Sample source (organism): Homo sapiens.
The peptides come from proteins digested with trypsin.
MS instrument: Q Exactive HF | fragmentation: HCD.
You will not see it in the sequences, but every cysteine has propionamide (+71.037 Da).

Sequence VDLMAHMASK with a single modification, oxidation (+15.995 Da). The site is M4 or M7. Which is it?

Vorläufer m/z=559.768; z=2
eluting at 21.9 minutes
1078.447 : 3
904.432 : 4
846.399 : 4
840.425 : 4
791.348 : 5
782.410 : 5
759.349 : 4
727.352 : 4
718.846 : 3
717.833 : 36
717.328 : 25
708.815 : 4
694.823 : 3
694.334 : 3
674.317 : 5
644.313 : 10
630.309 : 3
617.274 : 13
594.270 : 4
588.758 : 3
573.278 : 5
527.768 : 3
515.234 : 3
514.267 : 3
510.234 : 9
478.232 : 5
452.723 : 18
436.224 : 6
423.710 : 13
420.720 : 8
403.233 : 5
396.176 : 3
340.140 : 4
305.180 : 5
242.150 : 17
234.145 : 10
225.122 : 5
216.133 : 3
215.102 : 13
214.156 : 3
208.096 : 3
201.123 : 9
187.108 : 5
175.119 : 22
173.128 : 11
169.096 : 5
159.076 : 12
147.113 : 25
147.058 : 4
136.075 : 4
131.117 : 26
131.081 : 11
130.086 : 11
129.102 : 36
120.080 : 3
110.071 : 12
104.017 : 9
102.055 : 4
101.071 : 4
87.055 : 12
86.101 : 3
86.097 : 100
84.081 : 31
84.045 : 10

It is M4, and not M7, that fits y4 at 436.224, y5 at 573.278 and y6 at 644.313. The modification is on M4: VDLM(ox)AHMASK.

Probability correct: 99%
Matched peaks:
86.097 immonium L/I
129.102 y1-H2O
84.081 immonium K-NH3
147.113 y1
452.723 y8(2+)
215.102 b2
110.071 immonium H
130.086 y1-NH3
644.313 y6
234.145 y2
510.234 y9(2+)
420.720 y8-CH4SO(2+)
436.224 y4
187.108 a2
305.180 y3
573.278 y5
478.232 y9-CH4SO(2+)
791.348 y7
727.352 y7-CH4SO
340.140 internal-AHM
904.432 y8
527.768 precursor-CH4SO(2+)
396.176 y7(2+)
216.133 y2-H2O